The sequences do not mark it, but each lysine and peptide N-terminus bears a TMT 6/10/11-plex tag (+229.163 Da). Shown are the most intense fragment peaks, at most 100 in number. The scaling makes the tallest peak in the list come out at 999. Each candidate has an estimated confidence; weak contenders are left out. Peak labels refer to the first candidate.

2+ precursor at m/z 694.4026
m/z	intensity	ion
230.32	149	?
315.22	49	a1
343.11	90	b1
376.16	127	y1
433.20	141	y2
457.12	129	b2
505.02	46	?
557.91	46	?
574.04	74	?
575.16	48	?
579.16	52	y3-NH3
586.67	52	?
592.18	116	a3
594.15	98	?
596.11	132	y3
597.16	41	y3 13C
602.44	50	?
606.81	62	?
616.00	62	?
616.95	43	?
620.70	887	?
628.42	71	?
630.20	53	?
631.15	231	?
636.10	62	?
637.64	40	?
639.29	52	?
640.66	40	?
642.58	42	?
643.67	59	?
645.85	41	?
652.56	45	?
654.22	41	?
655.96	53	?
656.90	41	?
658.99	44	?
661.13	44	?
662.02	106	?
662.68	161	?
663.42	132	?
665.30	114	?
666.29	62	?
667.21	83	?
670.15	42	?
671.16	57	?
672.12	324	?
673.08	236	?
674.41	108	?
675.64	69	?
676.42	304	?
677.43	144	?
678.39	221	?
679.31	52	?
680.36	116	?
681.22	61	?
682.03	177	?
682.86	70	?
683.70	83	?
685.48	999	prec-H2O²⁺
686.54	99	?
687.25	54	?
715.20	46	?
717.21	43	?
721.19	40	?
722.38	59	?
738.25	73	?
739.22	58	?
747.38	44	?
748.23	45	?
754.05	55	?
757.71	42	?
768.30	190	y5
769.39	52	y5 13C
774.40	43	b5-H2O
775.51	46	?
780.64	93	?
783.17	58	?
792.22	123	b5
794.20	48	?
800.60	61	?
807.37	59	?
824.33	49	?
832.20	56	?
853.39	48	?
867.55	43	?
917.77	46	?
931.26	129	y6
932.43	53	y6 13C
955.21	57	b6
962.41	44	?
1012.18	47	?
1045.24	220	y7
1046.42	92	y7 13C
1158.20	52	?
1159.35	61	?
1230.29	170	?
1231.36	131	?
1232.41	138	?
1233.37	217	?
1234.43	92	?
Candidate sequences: {"LNYATYGK": "95%"}
Molecular formula: C59[13C]8H104N12[15N]2O17 | Precursor mass error: -0.5 ppm | Explained intensity: 27% | Backbone bonds with an ion: 6 of 7 | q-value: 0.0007 | From protein: tRNA selenocysteine 1-associated protein 1 (TRNAU1AP, Q9NX07) | Residues: 81-88 | Protein's organism: Homo sapiens

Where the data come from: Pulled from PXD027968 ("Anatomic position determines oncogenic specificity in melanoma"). The biological source of the sample is Homo sapiens. Experimental condition: strain: WM3918; material: melanoma cells; genotype: CRKL overexpression; extract: anti-V5 immunoprecipitation; multiplexed groups: V5-tagged CRKL bait (6 replicates) and untagged CRKL control (5 replicates). The enzyme used for digestion was trypsin. Instrument: Orbitrap Fusion Lumos, CID. MS2 resolution: low (0.5 m/z tolerance).